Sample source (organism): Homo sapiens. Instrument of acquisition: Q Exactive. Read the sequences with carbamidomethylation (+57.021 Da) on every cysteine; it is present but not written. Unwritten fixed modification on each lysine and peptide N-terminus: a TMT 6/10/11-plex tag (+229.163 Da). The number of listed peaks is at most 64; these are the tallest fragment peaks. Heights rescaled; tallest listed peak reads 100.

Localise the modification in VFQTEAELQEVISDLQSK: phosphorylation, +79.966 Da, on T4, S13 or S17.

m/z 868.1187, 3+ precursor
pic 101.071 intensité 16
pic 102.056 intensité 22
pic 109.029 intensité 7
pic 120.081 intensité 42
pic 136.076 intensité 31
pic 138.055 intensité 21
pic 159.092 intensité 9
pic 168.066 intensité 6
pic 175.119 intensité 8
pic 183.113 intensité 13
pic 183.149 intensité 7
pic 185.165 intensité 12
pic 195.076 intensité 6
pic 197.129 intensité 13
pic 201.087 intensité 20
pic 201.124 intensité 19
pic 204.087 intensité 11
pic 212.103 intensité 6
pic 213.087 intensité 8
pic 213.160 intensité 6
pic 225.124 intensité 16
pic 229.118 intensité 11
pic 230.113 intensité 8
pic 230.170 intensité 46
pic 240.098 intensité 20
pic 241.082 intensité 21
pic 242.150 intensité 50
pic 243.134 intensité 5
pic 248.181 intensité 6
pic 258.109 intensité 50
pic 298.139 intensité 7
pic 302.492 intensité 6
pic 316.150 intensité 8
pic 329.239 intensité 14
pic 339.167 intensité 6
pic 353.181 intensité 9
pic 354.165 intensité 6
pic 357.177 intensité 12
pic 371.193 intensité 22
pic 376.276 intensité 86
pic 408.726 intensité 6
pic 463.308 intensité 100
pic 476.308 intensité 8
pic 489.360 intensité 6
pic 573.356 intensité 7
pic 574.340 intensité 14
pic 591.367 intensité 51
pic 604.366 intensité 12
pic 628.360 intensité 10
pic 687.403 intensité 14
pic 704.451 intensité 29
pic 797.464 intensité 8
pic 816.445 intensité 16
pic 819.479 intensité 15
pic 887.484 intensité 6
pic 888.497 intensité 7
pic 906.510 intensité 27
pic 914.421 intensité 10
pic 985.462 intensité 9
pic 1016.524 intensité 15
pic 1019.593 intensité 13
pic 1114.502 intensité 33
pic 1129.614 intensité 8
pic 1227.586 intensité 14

The position is T4, as in VFQT[Phospho]EAELQEVISDLQSK. The site that agrees with y6 at 906.510, b7 at 1114.502 and b8 at 1227.586 is T4 and not S13. The assignment to T4 agrees with y2 at 463.308, y3 at 591.367 and b7 at 1114.502, while the assignment to S17 does not.

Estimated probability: 0.99
Explained peaks:
mz,ion
101.071,imm Q
102.056,imm E
120.081,imm F
183.113,internal-IS-H2O
185.165,internal-VI-CO
201.087,internal-EA
201.124,internal-IS
213.160,internal-VI
225.124,internal-EL-H2O
229.118,internal-EV
230.113,internal-QE-CO
230.170,intact tag
240.098,internal-QE-H2O
242.150,internal-LQ
243.134,internal-EL
258.109,internal-QE
298.139,internal-ISD-H2O
316.150,internal-ISD
329.239,b1
339.167,internal-QEV-H2O
353.181,internal-ELQ-H2O
357.177,internal-QEV
371.193,internal-ELQ
376.276,y1
463.308,y2
476.308,b2
573.356,y3-H2O
574.340,y3-NH3
591.367,y3
604.366,b3
687.403,b4-H3PO4
704.451,y4
816.445,b5-H3PO4
819.479,y5
887.484,b6-H3PO4
888.497,y6-H2O
906.510,y6
914.421,b5
985.462,b6
1016.524,b7-H3PO4
1019.593,y7
1114.502,b7
1129.614,b8-H3PO4
1227.586,b8